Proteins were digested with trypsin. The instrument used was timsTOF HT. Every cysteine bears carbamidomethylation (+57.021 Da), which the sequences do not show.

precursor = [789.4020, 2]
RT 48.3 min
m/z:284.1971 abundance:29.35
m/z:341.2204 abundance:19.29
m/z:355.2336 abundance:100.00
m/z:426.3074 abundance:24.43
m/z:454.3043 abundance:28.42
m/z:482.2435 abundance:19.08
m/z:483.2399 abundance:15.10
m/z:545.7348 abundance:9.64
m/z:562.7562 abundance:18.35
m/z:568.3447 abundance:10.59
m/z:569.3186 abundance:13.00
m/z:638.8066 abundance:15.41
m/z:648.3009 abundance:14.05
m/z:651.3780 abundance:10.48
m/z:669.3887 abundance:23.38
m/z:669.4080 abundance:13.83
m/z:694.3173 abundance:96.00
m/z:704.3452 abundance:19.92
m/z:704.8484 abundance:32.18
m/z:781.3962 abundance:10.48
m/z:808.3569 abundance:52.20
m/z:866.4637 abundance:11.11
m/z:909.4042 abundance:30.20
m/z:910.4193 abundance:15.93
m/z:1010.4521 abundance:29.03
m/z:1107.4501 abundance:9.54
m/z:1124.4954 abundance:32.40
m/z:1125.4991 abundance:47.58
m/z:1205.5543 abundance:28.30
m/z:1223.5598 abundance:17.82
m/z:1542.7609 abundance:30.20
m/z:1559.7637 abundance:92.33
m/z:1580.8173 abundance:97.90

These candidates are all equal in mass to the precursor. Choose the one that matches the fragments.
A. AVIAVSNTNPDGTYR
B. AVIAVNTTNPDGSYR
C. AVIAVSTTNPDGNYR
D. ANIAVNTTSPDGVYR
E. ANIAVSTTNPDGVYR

B.

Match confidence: 99%
Interpreted peaks: 284.20 b3, 355.23 b4, 426.31 a5, 454.30 b5, 562.76 y10²⁺, 568.34 b6, 651.38 b7-H2O, 669.39 b7, 694.32 y6, 704.35 y13²⁺, 704.85 y13²⁺+i, 808.36 y7, 866.46 b9-H2O, 909.40 y8, 1010.45 y9, 1124.50 y10, 1205.55 y11-H2O, 1223.56 y11